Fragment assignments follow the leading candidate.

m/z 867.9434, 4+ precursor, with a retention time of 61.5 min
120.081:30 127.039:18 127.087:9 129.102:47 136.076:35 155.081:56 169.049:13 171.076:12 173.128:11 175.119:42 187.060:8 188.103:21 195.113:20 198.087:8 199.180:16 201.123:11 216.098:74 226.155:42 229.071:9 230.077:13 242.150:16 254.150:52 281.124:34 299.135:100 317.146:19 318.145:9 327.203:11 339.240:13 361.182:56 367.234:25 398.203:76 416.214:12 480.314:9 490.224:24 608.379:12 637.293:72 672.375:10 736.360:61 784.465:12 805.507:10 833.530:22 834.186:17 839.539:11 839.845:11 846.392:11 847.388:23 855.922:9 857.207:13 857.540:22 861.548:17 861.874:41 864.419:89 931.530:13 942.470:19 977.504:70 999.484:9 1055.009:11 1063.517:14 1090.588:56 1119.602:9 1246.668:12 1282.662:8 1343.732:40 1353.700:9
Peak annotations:
175.119: y1
361.182: y3
490.224: y4
637.293: y5
736.360: y6
864.419: y7
977.504: y8
1090.588: y9
1246.668: y11
1343.732: y12
672.375: y12++
216.098: b2
317.146: b3
416.214: b4
942.470: b17++
999.484: b18++
1063.517: b19++
847.388: y7-NH3
198.087: b2-H2O
299.135: b3-H2O
398.203: b4-H2O
1055.009: b19-NH3++
188.103: a2
127.087: PG-CO internal
155.081: PG internal
173.128: TV-CO internal
201.123: TV internal
230.077: DN internal
242.150: IQ internal
254.150: PGV internal
327.203: PTK internal
367.234: PGVL internal
480.314: PGVLI internal
608.379: PGVLIQ internal
120.081: imm F
136.076: imm Y
Putative peptide: NTTVPTKKSEIFSTYADNQPGVLIQVFEGER
Estimated probability: 99%
Formula: C154H242N40O51
Intensity explained: 72%
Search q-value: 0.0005
Precursor neutral mass: 3467.744 Da
Order not shown by the fragments: N1-T2, P5-D17, G21-V22, G29-E30

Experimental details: enzyme=trypsin. Instrument = Q Exactive; fragmentation = HCD.